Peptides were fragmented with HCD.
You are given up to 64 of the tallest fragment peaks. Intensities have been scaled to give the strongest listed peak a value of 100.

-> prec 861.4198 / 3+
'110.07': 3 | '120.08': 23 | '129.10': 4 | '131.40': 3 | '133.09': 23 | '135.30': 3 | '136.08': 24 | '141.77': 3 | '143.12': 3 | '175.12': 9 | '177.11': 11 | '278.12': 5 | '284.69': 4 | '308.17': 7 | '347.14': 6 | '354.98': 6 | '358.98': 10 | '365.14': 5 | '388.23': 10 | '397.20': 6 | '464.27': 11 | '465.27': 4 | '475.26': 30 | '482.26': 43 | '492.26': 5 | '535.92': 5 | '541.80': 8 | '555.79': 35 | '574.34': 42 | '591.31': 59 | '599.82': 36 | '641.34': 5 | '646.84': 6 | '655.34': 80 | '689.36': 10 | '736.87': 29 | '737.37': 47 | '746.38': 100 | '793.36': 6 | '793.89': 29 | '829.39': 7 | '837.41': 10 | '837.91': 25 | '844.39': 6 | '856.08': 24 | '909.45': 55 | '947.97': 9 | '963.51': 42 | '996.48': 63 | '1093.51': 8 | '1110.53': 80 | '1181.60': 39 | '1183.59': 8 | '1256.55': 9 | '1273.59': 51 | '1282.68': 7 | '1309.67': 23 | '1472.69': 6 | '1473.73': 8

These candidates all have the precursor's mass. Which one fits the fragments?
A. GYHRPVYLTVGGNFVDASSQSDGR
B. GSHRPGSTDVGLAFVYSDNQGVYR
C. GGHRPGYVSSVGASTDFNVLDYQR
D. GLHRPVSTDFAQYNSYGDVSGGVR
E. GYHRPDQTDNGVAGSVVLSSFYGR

Answer: D
The b and y ion matches total 2 for A, 1 for B, 1 for C, 23 for D and 2 for E.

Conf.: high
Fragment matches: y8 = 746.38, y11 = 1110.53, b12²⁺ = 655.34, y10 = 996.48, b11²⁺ = 591.31, y9 = 909.45, y12 = 1273.59, b13²⁺ iso1 = 737.37, b9²⁺ = 482.26, b9 = 963.51, y6 = 574.34, b11 = 1181.60, b10²⁺ = 555.79, y5 = 475.26, b14²⁺ = 793.89, b13²⁺ = 736.87, Imm-Y = 136.08, b12 = 1309.67, Imm-F = 120.08, b4 = 464.27, y4 = 388.23, y7 = 689.36, b15²⁺ = 837.41, y1 = 175.12, y12-NH3 = 1256.55, y11-NH3 = 1093.51, b3 = 308.17, y14 = 1472.69, internal-YN = 278.12, a2 = 143.12, Imm-H = 110.07